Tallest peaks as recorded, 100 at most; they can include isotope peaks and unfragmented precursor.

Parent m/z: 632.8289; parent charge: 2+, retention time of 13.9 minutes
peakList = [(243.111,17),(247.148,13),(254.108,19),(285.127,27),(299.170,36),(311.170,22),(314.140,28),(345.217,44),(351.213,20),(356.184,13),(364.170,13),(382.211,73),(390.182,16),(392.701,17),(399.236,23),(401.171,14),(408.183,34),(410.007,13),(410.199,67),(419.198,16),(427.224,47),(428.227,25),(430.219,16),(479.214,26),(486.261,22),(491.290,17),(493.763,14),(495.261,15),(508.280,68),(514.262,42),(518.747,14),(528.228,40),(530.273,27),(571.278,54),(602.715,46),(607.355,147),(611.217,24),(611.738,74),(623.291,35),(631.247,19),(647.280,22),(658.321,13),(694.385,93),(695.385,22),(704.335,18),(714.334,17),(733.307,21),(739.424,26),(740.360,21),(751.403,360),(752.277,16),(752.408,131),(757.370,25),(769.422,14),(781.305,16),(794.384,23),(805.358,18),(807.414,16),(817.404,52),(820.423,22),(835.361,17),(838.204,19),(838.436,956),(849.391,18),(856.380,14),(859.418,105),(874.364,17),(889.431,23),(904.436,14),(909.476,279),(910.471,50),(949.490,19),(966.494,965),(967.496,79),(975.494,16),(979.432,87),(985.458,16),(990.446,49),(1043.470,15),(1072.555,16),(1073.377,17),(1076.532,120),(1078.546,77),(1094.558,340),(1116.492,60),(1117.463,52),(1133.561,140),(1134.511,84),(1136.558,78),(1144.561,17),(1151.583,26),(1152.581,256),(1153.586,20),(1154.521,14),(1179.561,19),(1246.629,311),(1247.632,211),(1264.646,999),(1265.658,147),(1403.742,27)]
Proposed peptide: IGQGASGSVYVAR (prob. 99%)
PTMs: none
Formula: C54H89N17O18
Monoisotopic mass: 1263.6571 Da
Mass error: -11.0 ppm
Intensity explained: 52%
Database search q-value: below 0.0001
Species: Periconia digitata
Precursor neutral mass: 1263.643 Da
Assignments: 345.217 -> y3, 508.280 -> y4, 607.355 -> y5, 694.385 -> y6, 751.403 -> y7, 838.436 -> y8, 909.476 -> y9, 966.494 -> y10, 1094.558 -> y11, 1151.583 -> y12, 299.170 -> b3, 427.224 -> b5, 514.262 -> b6, 571.278 -> b7, 658.321 -> b8, 757.370 -> b9, 820.423 -> y8-H2O, 949.490 -> y10-NH3, 1076.532 -> y11-H2O, 1133.561 -> y12-H2O, 410.199 -> b5-NH3, 740.360 -> b9-NH3, 1072.555 -> b12-H2O, 399.236 -> a5, 486.261 -> a6, 428.227 -> b5 iso1, 695.385 -> y6 iso1, 752.408 -> y7 iso1, 967.496 -> y10 iso1

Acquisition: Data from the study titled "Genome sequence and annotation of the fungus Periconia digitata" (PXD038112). The specimen is from Periconia digitata. Sample details: strain: Y3 (CNCM I-4278); material: mycelium. Peptides were generated by digestion with trypsin. Mass spectrometer used: timsTOF Pro.